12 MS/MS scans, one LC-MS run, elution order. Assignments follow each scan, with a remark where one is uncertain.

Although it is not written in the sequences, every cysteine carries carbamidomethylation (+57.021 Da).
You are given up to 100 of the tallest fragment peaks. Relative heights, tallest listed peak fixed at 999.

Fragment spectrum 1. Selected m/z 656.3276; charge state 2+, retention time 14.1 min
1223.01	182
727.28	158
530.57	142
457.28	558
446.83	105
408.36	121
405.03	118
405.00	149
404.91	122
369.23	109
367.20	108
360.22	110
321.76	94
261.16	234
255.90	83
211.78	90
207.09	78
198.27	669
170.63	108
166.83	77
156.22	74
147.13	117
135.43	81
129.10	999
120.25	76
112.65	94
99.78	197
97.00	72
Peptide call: KTVCNDHPVGGK (90%)
Precursor mass error: +0.4 ppm; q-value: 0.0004
Identified fragments:
m/z 129.10: y1-H2O
m/z 261.16: y3
m/z 360.22: y4
m/z 457.28: y5

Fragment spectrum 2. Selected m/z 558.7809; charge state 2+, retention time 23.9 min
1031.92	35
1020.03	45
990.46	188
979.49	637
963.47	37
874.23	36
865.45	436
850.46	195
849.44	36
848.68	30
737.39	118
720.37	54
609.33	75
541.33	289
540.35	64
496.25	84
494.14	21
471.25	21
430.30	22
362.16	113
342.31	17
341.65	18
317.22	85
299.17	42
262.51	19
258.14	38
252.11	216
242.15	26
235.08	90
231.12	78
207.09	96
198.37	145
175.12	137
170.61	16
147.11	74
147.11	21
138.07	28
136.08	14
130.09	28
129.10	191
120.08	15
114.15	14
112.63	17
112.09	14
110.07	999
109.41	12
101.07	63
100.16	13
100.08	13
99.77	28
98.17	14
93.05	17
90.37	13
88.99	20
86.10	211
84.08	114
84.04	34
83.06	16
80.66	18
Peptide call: HNQQLSSFR (99%)
Precursor mass error: +0.0 ppm; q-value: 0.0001
Identified fragments:
m/z 84.04: imm(Q-NH3)
m/z 86.10: imm(L/I)
m/z 101.07: imm(Q)
m/z 110.07: imm(H)
m/z 112.09: imm(R-NH3)
m/z 120.08: imm(F)
m/z 175.12: y1
m/z 235.08: b2-NH3
m/z 242.15: int QL
m/z 252.11: b2
m/z 362.16: b3-H2O
m/z 496.25: y4
m/z 609.33: y5
m/z 720.37: y6-NH3
m/z 737.39: y6
m/z 865.45: y7
m/z 979.49: y8

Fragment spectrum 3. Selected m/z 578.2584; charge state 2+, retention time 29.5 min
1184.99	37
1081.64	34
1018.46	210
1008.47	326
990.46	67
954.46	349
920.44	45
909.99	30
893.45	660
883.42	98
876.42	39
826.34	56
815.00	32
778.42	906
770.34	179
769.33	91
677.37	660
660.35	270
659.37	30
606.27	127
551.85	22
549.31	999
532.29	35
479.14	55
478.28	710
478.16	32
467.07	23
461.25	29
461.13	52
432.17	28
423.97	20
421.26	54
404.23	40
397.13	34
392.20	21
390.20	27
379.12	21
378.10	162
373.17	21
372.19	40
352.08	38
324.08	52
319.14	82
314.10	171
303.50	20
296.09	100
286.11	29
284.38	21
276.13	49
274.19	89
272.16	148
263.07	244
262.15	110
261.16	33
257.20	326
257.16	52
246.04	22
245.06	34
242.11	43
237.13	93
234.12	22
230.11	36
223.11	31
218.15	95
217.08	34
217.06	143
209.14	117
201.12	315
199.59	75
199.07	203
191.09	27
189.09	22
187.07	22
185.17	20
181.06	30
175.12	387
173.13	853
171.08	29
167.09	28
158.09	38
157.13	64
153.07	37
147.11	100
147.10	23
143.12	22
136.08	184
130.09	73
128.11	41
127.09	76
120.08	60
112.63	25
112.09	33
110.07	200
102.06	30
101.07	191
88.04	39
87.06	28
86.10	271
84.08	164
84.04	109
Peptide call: M[Oxidation]DDTQAGFVR (99%)
Precursor mass error: -0.3 ppm; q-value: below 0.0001
Identified fragments:
m/z 84.04: imm(Q-NH3)
m/z 88.04: imm(D)
m/z 101.07: imm(Q)
m/z 112.09: imm(R-NH3)
m/z 120.08: imm(F)
m/z 158.09: y1-NH3
m/z 175.12: y1
m/z 189.09: int DT-CO
m/z 199.07: b2-CH4SO
m/z 217.08: int DT
m/z 230.11: int TQ
m/z 245.06: b2-H2O
m/z 257.16: y2-NH3
m/z 263.07: b2
m/z 274.19: y2
m/z 276.13: int AGF
m/z 314.10: b3-CH4SO
m/z 378.10: b3
m/z 404.23: y3-NH3
m/z 421.26: y3
m/z 461.13: b4-H2O
m/z 461.25: y4-NH3
m/z 478.28: y4
m/z 479.14: b4
m/z 532.29: y5-NH3
m/z 549.31: y5
m/z 660.35: y6-NH3
m/z 677.37: y6
m/z 778.42: y7
m/z 876.42: y8-NH3
m/z 893.45: y8
m/z 990.46: y9-H2O
m/z 1008.47: y9

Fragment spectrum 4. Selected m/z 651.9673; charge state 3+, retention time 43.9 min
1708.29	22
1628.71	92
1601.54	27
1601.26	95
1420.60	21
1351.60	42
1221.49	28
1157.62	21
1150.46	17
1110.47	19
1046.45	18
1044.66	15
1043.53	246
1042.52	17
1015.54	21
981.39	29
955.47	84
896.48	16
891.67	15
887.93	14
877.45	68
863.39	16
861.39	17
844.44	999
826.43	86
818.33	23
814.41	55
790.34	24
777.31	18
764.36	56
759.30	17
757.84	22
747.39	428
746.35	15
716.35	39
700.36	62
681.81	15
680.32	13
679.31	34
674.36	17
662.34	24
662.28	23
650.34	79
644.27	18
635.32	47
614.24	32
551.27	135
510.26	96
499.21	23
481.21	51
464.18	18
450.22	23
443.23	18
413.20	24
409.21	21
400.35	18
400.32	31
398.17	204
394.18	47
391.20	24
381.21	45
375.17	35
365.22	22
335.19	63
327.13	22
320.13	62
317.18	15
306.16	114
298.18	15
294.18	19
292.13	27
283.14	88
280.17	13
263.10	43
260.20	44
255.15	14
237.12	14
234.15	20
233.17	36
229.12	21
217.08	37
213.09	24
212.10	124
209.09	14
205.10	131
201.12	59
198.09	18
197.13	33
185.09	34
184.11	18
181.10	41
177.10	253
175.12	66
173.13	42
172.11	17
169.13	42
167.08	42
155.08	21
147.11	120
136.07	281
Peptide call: IDPNYLACETDRAEMR (90%)
Precursor mass error: +4.1 ppm; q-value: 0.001
Identified fragments:
m/z 136.07: imm(Y)
m/z 175.12: y1
m/z 201.12: a2
m/z 229.12: b2
m/z 298.18: a3
m/z 306.16: y2
m/z 662.34: y5
m/z 757.84: y12^2+
m/z 861.39: y7-NH3
m/z 863.39: y14^2+
m/z 1150.46: y9-NH3
m/z 1221.49: y10-NH3
m/z 1351.60: y11
m/z 1628.71: y13
Probably mixed in: GFDPGQDTYQPPVTDTSK (3+, m/z 651.63): y1 147.11, b2 205.10, y2 234.15, b3 320.13, y3 335.19, y4 450.22, y5 551.27, y6 650.34, y7 747.39, b8 818.33, y8 844.44, b9 981.39

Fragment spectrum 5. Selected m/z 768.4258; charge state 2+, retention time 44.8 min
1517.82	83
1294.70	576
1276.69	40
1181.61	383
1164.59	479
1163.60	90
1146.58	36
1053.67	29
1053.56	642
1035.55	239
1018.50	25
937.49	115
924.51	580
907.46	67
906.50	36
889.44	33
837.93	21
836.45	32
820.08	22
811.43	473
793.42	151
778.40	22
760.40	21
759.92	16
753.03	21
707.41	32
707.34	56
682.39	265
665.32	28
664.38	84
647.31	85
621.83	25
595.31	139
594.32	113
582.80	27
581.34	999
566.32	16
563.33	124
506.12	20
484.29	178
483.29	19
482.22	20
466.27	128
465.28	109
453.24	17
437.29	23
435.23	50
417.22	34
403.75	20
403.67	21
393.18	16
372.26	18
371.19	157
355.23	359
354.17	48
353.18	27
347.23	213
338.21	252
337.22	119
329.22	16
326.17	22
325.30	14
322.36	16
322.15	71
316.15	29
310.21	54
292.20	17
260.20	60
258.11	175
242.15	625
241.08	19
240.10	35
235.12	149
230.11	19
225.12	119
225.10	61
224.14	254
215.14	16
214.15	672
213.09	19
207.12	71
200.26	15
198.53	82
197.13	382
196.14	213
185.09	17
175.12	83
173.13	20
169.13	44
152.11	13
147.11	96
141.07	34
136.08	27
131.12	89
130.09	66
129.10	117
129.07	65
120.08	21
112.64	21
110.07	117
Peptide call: QLLQEIETPHSLK (99%)
Precursor mass error: +1.0 ppm; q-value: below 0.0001
Identified fragments:
m/z 110.07: imm(H)
m/z 129.10: y1-H2O
m/z 130.09: y1-NH3
m/z 147.11: y1
m/z 207.12: int PH-CO
m/z 214.15: a2
m/z 224.14: b2-H2O
m/z 225.10: int HS
m/z 225.12: b2-NH3
m/z 230.11: int QE-CO
m/z 235.12: int PH
m/z 240.10: int QE-H2O
m/z 242.15: b2
m/z 258.11: int QE
m/z 260.20: y2
m/z 322.15: int PHS
m/z 329.22: y3-H2O
m/z 337.22: b3-H2O
m/z 338.21: b3-NH3
m/z 347.23: y3
m/z 353.18: int LQE-H2O
m/z 355.23: b3
m/z 371.19: int LQE
m/z 435.23: int PHSL
m/z 465.28: b4-H2O
m/z 466.27: b4-NH3
m/z 483.29: b4
m/z 484.29: y4
m/z 563.33: y5-H2O
m/z 581.34: y5
m/z 594.32: b5-H2O
m/z 595.31: b10^2+
m/z 664.38: y6-H2O
m/z 682.39: y6
m/z 707.41: b6-H2O
m/z 759.92: precursor-NH3^2+
m/z 793.42: y7-H2O
m/z 811.43: y7
m/z 836.45: b7-H2O
m/z 906.50: y8-H2O
m/z 924.51: y8
m/z 937.49: b8-H2O
m/z 1053.56: y9
m/z 1163.60: y10-H2O
m/z 1164.59: y10-NH3
m/z 1181.61: y10
m/z 1276.69: y11-H2O
m/z 1294.70: y11

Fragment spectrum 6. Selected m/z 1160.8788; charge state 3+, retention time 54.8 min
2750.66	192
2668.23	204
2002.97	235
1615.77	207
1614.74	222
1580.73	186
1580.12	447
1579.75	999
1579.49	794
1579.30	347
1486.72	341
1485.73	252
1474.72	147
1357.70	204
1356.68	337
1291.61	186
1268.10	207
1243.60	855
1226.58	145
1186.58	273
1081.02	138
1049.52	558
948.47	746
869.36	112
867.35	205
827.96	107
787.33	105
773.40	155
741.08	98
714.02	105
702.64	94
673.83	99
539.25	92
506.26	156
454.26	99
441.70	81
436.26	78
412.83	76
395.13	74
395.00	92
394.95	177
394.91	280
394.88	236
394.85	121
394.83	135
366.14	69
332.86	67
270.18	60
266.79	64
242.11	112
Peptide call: IVGTTSEVCSTVEDSSTLEEIGHTSQNIETTR (90%)
Precursor mass error: -1.8 ppm; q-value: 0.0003
Identified fragments:
m/z 270.18: b3
m/z 454.26: b5-H2O
m/z 506.26: y4
m/z 948.47: y8
m/z 1049.52: y9
m/z 1186.58: y10
m/z 1226.58: y11-NH3
m/z 1243.60: y11
m/z 1356.68: y12
m/z 1485.73: y13
m/z 2002.97: y18

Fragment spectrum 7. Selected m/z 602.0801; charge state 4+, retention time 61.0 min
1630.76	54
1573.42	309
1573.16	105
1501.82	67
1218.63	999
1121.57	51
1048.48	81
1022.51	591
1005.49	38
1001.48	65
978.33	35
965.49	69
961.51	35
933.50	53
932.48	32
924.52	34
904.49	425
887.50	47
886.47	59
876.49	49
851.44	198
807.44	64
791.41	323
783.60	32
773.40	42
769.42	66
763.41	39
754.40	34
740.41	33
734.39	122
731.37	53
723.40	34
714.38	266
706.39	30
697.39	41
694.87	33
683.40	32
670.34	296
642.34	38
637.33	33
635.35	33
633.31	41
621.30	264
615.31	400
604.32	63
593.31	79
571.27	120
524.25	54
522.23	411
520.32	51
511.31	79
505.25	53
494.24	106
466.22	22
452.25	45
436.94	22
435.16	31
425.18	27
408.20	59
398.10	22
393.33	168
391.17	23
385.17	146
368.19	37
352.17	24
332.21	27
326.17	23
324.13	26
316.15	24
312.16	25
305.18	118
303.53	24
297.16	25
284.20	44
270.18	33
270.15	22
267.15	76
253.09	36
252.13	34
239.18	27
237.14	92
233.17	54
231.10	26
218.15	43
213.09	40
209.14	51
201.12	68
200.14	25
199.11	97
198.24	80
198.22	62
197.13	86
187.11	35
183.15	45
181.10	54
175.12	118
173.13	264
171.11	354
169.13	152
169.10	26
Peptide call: LGLPTADHVLGLPVGNHVYFSAK (99%)
Precursor mass error: +0.4 ppm; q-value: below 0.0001
Identified fragments:
m/z 169.13: int PV-CO
m/z 171.11: b2
m/z 181.10: int PT-H2O
m/z 197.13: int PV
m/z 199.11: int PT
m/z 200.14: y2-H2O
m/z 201.12: y2-NH3
m/z 209.14: int HV-CO
m/z 218.15: y2
m/z 237.14: int HV
m/z 252.13: int PTA-H2O
m/z 253.09: int DH
m/z 270.15: int PTA
m/z 270.18: int VLG
m/z 284.20: b3
m/z 305.18: y3
m/z 324.13: int ADH
m/z 368.19: int PVGN
m/z 385.17: int PTAD
m/z 408.20: int VGNH
m/z 452.25: y4
m/z 505.25: int PVGNH
m/z 522.23: int PTADH
m/z 604.32: int PVGNHV
m/z 615.31: y5
m/z 621.30: int PTADHV
m/z 683.40: b14-H2O^2+
m/z 694.87: y13^2+
m/z 714.38: y6
m/z 769.42: b16-NH3^2+
m/z 851.44: y7
m/z 876.49: a9
m/z 886.47: b9-H2O
m/z 904.49: b9
m/z 965.49: y8
m/z 1005.49: y9-NH3
m/z 1022.51: y9
m/z 1121.57: y10
m/z 1218.63: y11
m/z 1501.82: y14

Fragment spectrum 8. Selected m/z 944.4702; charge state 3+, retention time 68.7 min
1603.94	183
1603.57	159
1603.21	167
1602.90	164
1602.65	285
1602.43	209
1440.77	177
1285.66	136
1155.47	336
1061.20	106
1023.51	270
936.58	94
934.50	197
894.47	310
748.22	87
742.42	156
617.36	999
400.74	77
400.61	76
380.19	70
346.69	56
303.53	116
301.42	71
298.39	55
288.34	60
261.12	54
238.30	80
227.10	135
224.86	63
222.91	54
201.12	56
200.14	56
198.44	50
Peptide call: EIHPYECPEIISLNIEGGYPPYLK (60%)
Identified fragments:
m/z 380.19: b3
m/z 617.36: y5
m/z 894.47: y8
m/z 1023.51: y9
m/z 1155.47: b9

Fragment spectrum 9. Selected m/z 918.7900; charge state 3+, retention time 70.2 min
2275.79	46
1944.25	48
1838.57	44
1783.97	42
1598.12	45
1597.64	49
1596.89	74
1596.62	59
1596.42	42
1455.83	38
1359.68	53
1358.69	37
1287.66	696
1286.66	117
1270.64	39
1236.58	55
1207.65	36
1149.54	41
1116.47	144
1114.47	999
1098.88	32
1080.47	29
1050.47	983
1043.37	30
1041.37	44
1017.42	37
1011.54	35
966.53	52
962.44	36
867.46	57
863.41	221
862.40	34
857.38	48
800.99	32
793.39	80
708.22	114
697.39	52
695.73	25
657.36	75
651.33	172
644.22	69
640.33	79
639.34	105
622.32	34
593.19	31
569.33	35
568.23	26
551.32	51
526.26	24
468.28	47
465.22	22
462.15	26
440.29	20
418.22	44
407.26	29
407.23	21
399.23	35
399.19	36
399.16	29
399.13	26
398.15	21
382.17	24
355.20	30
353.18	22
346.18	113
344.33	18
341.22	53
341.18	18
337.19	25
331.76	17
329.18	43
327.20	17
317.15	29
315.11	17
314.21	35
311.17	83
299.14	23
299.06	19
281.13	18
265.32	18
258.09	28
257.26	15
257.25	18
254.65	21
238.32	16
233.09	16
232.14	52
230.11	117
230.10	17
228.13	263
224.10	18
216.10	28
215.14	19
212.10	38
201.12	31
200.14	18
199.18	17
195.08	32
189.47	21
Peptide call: INLTNTPGSLITQTSVPCGMM[Oxidation]DFLK (50%) or INLTNTPGSLITQTSVPCGM[Oxidation]MDFLK (40%)
Identified fragments for the first candidate:
m/z 200.14: a2
m/z 228.13: b2
m/z 299.14: int TNT-H2O
m/z 311.17: int NLT-H2O
m/z 314.21: int SLI
m/z 315.11: int PCG
m/z 317.15: int TNT
m/z 329.18: int NLT
m/z 341.22: b3
m/z 355.20: int PGSL
m/z 407.26: y3
m/z 468.28: int PGSLI
m/z 569.33: int PGSLIT
m/z 593.19: int PCGMM[Oxidation]
m/z 639.34: b6-H2O
m/z 640.33: b6-NH3
m/z 657.36: b6
m/z 708.22: int PCGMM[Oxidation]D
m/z 793.39: y7-CH4SO
m/z 857.38: y7
m/z 863.41: y15-H2O^2+
m/z 1011.54: b10
m/z 1017.42: y8
m/z 1050.47: y9-CH4SO
m/z 1114.47: y9
m/z 1149.54: y10-CH4SO

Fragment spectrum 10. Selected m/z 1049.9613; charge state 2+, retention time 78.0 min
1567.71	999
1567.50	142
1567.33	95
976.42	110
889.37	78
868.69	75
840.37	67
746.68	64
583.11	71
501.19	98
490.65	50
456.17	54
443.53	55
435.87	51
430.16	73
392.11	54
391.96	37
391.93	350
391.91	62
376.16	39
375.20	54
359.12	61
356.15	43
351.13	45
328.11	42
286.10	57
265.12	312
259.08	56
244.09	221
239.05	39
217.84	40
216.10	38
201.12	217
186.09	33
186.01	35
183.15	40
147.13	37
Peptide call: NEDAAANFLLSESLDDEM[Oxidation]V (90%)
Precursor mass error: +1.5 ppm; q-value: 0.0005
Identified fragments:
m/z 201.12: y2-CH4SO
m/z 216.10: a2
m/z 244.09: b2
m/z 265.12: y2
m/z 359.12: b3
m/z 375.20: int NFL
m/z 376.16: y3-H2O
m/z 392.11: int DEM[Oxidation]
m/z 430.16: b4
m/z 501.19: b5
m/z 976.42: y9-CH4SO

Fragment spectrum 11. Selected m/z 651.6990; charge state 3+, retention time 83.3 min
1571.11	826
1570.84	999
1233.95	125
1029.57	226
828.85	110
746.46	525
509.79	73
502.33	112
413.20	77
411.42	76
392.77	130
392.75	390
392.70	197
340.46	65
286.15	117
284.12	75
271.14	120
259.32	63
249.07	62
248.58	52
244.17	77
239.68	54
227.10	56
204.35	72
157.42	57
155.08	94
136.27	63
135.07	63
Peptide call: WVLIPDLSPGEPFIITR (90%)
Precursor mass error: -1.0 ppm; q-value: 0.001
Identified fragments:
m/z 286.15: b2
m/z 502.33: y4
m/z 746.46: y6
m/z 1029.57: y9

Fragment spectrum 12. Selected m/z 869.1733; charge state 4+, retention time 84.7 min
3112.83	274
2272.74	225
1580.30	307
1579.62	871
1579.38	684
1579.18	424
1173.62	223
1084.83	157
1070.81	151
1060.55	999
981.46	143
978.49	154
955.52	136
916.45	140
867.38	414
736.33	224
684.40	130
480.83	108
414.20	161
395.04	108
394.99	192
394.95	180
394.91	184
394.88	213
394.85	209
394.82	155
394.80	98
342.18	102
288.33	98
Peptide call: LAM[Oxidation]QEFMILPTGASSFTEAMQIGTEVYHNLK (55%)
Identified fragments:
m/z 414.20: int PTGAS
m/z 736.33: b6
m/z 867.38: b7
m/z 916.45: b8-CH4SO
m/z 1060.55: y9
m/z 1173.62: y10

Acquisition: Derived from Schistosoma mansoni. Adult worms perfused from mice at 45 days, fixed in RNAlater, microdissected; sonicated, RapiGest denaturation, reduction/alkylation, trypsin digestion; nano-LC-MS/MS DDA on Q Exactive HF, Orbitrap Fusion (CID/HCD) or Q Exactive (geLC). Experimental condition: material: esophageal fragment; time: adult, 45 days after mouse infection. The protease here was trypsin.